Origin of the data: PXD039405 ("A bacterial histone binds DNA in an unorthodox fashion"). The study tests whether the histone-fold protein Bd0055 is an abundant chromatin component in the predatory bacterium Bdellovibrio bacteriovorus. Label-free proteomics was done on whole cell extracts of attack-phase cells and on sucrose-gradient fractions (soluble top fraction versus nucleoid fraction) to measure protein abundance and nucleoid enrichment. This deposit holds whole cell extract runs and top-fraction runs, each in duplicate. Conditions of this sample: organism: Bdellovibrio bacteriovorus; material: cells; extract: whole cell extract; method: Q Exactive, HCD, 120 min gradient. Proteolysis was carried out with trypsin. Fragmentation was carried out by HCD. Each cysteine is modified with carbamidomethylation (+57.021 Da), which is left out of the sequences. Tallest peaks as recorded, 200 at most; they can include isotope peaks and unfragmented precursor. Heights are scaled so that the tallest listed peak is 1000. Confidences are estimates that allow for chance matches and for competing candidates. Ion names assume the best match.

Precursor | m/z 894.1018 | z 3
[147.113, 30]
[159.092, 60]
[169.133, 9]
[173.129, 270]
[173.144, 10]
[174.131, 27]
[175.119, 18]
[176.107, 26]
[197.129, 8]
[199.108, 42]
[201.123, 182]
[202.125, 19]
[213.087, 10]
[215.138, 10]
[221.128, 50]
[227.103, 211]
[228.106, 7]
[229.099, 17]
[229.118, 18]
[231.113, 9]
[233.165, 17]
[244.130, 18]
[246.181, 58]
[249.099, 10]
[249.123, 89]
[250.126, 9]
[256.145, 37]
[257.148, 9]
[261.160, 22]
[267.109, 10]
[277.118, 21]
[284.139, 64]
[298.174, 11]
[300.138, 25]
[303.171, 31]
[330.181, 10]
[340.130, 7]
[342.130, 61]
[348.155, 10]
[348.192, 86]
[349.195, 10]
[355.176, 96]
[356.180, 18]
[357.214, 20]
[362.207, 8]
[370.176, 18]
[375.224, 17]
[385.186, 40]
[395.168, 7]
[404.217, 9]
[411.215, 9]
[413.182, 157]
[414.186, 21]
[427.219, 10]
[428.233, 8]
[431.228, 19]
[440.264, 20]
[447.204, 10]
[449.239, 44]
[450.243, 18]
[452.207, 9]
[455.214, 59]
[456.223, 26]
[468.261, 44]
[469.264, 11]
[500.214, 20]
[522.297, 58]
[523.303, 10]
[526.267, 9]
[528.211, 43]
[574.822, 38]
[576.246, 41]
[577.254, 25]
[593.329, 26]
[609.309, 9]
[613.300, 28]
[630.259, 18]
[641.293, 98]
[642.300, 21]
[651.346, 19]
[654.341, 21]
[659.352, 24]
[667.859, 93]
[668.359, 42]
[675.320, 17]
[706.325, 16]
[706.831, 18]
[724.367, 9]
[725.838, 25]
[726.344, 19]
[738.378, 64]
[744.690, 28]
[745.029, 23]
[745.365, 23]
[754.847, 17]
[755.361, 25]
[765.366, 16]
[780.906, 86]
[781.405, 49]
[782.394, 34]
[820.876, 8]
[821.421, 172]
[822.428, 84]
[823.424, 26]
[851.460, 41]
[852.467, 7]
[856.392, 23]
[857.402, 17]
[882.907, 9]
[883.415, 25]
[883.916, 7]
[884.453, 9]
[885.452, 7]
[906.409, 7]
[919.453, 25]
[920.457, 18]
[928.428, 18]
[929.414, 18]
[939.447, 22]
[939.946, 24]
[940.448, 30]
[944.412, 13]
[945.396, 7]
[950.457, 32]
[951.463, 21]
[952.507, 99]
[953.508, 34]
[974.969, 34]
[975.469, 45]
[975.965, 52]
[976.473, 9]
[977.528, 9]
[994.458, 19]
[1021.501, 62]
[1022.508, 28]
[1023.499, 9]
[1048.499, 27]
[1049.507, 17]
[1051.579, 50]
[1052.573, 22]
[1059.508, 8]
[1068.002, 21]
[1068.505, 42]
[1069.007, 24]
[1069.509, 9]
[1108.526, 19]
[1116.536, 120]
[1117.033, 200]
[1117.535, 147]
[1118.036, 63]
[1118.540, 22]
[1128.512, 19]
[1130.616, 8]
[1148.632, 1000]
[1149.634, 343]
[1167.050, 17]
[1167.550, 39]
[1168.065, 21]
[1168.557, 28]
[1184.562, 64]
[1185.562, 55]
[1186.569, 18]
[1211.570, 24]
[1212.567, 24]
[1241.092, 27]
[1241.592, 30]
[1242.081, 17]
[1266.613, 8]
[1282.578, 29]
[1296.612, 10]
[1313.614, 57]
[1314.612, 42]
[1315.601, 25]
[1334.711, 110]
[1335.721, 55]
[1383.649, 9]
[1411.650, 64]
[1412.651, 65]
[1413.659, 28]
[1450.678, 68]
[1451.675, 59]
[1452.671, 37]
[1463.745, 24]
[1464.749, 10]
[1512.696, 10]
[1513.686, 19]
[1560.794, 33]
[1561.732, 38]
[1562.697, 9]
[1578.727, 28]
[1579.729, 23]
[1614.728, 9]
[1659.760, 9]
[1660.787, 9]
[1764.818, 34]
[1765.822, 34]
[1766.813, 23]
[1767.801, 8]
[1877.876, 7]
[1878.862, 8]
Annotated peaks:
ion	m/z
y1 +K	147.113
y2 +V	246.181
y3 +E	375.224
y4 +F	522.297
y5 +A	593.329
y6 +M	724.367
y7 +P	821.421
y7++	411.215
y8 +E	950.457
y9 +A	1021.501
y10 +Y	1184.562
y11 +E	1313.614
y12 +H	1450.678
y12++	725.838
y13 +Q	1578.727
y14 +W	1764.818
y14++	882.907
y15 +L	1877.876
y15++	939.447
y16++ +A	974.969
y17++ +W	1068.002
y18++ +P	1116.536
y19++ +T	1167.050
b2 +SL	201.123
b3 +F	348.192
b4 +T	449.239
y3-H2O	357.214
y10-NH3	1167.550
b3-H2O	330.181
b4-H2O	431.228
a2	173.129
internal PMA	300.138
internal AFE	348.155
internal PWA	355.176
internal LFT	362.207
internal TPW	385.186
internal QHE	395.168
internal LWQ	428.233
internal PMAF	447.204
internal WQH	452.207
internal TPWA	456.223
internal PWAL	468.261
internal PMAFE	576.246
internal PWALW	654.341
internal PMAFEV	675.320
internal PWALWQ	782.394
imm. W	159.092
a2 13C	174.131
b2 13C	202.125
b3 13C	349.195
internal PWA 13C	356.180
b4 13C	450.243
internal PWAL 13C	469.264
y4 13C	523.303
internal PMAFE 13C	577.254
y12++ 13C	726.344
y7 13C	822.428
y7 13C2	823.424
y15++ 13C	939.946
y15++ 13C2	940.448
y8 13C	951.463
y16++ 13C	975.469
y16++ 13C2	975.965
y16++ 13C3	976.473
y9 13C	1022.508
y17++ 13C	1068.505
y17++ 13C2	1069.007
y17++ 13C3	1069.509
y18++ 13C	1117.033
y18++ 13C2	1117.535
y18++ 13C3	1118.036
y10-NH3 13C	1168.557
y10 13C	1185.562
y10 13C2	1186.569
y11 13C	1314.612
y12 13C	1451.675
y12 13C2	1452.671
y13 13C	1579.729
y14 13C	1765.822
y14 13C2	1766.813
First choice: SLFTPWALWQHEYAEPMAFEVK 99%
Molecular formula: C129H178N28O33S
Monoisotopic mass: 2679.2832 Da
Intensity explained: 42%
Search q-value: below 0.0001
Organism: Bdellovibrio bacteriovorus
Neutral mass: 2679.284 Da
Probably mixed in: IDPEWPVTLSETFVR/2 at m/z 894.96, with y1 175.119, b2 229.118, b4 455.214, b5 641.293, y5 651.346, y6 738.378, y7 851.460, y8 952.507, y9 1051.579, y10 1148.632, y11 1334.711, y12 1463.745